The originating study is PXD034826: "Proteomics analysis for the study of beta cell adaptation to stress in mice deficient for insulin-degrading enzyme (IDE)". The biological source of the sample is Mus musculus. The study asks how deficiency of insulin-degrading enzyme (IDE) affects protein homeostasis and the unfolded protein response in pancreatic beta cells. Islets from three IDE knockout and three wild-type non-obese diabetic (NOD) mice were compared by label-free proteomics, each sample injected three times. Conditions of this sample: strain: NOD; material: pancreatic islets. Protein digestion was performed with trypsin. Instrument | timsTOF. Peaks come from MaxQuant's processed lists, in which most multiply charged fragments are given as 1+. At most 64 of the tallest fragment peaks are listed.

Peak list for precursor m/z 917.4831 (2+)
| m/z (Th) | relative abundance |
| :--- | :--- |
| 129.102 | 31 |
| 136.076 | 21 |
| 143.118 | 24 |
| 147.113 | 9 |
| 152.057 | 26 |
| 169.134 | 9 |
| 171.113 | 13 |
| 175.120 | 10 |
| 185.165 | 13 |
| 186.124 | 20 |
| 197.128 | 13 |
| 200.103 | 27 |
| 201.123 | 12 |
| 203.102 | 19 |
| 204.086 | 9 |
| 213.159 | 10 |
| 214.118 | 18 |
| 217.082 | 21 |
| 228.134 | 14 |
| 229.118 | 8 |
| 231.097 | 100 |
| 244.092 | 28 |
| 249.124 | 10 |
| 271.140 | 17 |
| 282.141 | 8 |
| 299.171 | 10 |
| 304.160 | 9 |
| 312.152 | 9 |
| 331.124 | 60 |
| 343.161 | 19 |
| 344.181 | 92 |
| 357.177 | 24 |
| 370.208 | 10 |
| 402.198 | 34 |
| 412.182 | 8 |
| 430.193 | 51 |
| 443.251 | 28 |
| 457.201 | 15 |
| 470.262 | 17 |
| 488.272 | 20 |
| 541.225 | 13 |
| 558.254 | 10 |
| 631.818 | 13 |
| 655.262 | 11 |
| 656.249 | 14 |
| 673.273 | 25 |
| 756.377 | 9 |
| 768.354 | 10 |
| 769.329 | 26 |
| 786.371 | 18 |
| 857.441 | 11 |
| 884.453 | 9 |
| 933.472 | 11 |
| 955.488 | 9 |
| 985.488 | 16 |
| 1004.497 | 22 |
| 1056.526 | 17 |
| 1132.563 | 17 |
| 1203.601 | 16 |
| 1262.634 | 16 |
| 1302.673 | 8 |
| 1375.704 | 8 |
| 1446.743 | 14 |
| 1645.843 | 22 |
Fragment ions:
m/z 231.097: b2
m/z 344.181: b3
m/z 443.251: b4
m/z 1262.634: b11
m/z 631.818: b11++
m/z 1375.704: b12
m/z 1446.743: b13
m/z 1645.843: b15
m/z 171.113: y2-H2O
m/z 370.208: y4-H2O
m/z 470.262: y9-H2O++
m/z 203.102: a2
m/z 271.140: int(AQA)
m/z 299.171: int(QAV)
Call: TEIVFTGEKEQLAQAVA
Posterior probability: 80%